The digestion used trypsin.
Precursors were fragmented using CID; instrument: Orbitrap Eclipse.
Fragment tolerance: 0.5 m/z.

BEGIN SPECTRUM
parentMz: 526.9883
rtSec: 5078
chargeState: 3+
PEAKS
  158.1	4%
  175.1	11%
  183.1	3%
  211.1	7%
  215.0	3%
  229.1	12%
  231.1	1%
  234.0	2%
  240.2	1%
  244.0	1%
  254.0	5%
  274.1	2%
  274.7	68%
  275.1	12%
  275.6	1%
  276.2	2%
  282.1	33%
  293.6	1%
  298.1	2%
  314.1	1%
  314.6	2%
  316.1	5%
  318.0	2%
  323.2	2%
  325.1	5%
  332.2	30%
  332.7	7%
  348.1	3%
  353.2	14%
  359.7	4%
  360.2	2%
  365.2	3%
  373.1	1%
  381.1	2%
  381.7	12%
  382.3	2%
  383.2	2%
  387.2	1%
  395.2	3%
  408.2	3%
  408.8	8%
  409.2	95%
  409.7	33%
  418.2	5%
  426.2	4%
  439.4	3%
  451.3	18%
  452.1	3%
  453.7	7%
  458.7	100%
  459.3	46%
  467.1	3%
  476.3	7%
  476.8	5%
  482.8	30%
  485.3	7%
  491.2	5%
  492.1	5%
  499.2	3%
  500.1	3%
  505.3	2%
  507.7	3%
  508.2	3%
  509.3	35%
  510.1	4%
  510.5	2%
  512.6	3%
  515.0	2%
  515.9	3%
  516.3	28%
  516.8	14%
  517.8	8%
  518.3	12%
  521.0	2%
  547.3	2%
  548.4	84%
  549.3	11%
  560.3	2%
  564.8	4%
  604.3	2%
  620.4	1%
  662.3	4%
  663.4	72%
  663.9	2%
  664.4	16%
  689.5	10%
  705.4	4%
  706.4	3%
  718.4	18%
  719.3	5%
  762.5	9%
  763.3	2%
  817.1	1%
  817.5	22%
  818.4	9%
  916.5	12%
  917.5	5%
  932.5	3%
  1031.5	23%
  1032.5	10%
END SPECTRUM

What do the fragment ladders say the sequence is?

The 3+ precursor ion, m/z 526.9883, has neutral mass 1577.943 Da.

y ions read from the C-terminal end; the starting point is water plus a proton (19.018):
y1 451.3: +432.3 = K(+304.21)
y2 548.4: +97.1 = P
y3 663.4: +115.0 = D
y4 762.5: +99.1 = V
Gap between the last y ion and the whole peptide (MH+): 816.5 = an open gap

b series, N-terminal residue first, counted from a proton (1.007):
b1 418.2: +417.2 = L/I with the terminal +304.21
b2 604.3: +186.1 = W
b3 718.4: +114.1 = N
b4 817.5: +99.1 = V
b5 916.5: +99.0 = V
b6 1031.5: +115.0 = D
Last b ion to whole peptide (MH+, less water): 529.4 = perhaps K(+304.21) + P (order unknown)

With a calculated mass of 1577.943 Da, [TMTpro]-LWNVVDPK[TMTpro] is the matched peptide. The ladders do not distinguish L from I.

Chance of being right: 0.99
Interpreted peaks:
458.7: b_5++
409.2: b_4++
548.4: y_2
663.4: y_3
274.7: y_2++
332.2: y_3++
516.3: b_6++
1031.5: b_6
817.5: b_4
451.3: y_1
718.4: b_3
916.5: b_5
381.7: y_4++
549.3: y_2 13C
1032.5: b_6 13C
818.4: b_4 13C
762.5: y_4
917.5: b_5 13C
719.3: b_3 13C
418.2: b_1
564.8: b_7++
604.3: b_2
763.3: y_4 13C